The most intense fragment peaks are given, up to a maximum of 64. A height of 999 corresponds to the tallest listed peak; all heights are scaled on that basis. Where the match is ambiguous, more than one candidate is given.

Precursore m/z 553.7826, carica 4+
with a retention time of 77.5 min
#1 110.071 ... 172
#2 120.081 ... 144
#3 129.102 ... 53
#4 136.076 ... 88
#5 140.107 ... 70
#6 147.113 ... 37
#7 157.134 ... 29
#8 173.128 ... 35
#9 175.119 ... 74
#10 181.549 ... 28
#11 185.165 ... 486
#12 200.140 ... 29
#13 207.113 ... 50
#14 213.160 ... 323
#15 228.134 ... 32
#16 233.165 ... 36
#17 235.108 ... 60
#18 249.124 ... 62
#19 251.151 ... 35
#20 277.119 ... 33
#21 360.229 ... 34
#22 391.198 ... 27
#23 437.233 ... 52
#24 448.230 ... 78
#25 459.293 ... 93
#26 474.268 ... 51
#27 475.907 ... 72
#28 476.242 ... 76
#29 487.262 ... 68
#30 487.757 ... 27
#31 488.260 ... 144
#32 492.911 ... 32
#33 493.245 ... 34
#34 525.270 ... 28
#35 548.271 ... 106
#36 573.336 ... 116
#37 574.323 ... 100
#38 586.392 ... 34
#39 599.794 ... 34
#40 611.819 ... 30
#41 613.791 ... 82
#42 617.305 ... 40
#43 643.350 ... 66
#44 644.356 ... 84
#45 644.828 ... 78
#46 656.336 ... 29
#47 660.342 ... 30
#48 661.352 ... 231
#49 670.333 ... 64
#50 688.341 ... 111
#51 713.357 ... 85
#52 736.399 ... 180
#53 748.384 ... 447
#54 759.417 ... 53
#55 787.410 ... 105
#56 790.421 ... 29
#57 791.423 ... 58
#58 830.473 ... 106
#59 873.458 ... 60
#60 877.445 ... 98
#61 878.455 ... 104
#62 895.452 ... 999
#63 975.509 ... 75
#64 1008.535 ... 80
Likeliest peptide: ERPAYAVHGNMLHYVK[+56.0262]DR - 90%
Theoretical neutral mass: 2211.1007 Da
Mass error: +0.2 ppm
Precursor neutral mass: 2211.101 Da
Order taken from the database: E1-Y5, G9-N10, K16-D17
Peak labels:
175.119 → y(1)
474.268 → y(3)
573.336 → y(4)
736.399 → y(5)
873.458 → y(6)
437.233 → y(6)^2+
644.828 → y(10)^2+
713.357 → y(11)^2+
475.907 → y(11)^3+
617.305 → b(5)
688.341 → b(6)
787.410 → b(7)
548.271 → b(10)^2+
613.791 → b(11)^2+
670.333 → b(12)^2+
492.911 → b(13)^3+
660.342 → a(6)
759.417 → a(7)
488.260 → int RPAY
110.071 → immonium H
136.076 → immonium Y
476.242 → y(11)^3+ M+1
493.245 → b(13)^3+ M+1

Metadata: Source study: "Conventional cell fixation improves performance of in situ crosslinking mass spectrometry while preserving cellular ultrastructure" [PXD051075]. Species listed for the study: Escherichia coli and Homo sapiens. Conditions of this sample: strain: A549; material: cells; treatment: 4% formaldehyde fixation; dose: 1 mM labeling reagent; time: 30 min labeling; medium: Ham's F-12K with 10% FBS. Enzymatic digestion was performed using trypsin. Fragmentation by HCD; spectra measured on Orbitrap Eclipse.